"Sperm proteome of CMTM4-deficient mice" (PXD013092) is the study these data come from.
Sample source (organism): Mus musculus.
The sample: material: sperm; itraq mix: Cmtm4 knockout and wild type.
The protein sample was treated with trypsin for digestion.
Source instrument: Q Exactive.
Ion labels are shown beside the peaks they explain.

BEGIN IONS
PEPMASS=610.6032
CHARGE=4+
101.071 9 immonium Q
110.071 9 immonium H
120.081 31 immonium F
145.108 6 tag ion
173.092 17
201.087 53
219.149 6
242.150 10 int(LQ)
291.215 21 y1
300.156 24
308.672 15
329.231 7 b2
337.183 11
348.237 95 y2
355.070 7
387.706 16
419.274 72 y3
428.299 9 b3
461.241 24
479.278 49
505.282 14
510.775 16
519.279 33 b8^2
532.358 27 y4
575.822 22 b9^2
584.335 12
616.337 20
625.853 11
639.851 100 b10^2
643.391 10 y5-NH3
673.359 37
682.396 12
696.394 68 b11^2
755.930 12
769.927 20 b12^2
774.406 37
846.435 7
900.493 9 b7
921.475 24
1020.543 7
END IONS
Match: (itraq4)-ALVQTQDHLQLFLQQLAGK(itraq4) [almost certain]
Mods: an iTRAQ 4-plex tag on the N-terminus and an iTRAQ 4-plex tag on K19 | Formula: C105[13C]6H183N29[15N]2O30 | Calculated monoisotopic mass: 2438.3889 Da | Error: -2.1 ppm | Explained intensity: 57% | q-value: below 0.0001 | Organism: Mus musculus | Observed mass: 2438.384 Da | Stretches of unproven order: A1-L2, Q4-D7, L13-Q15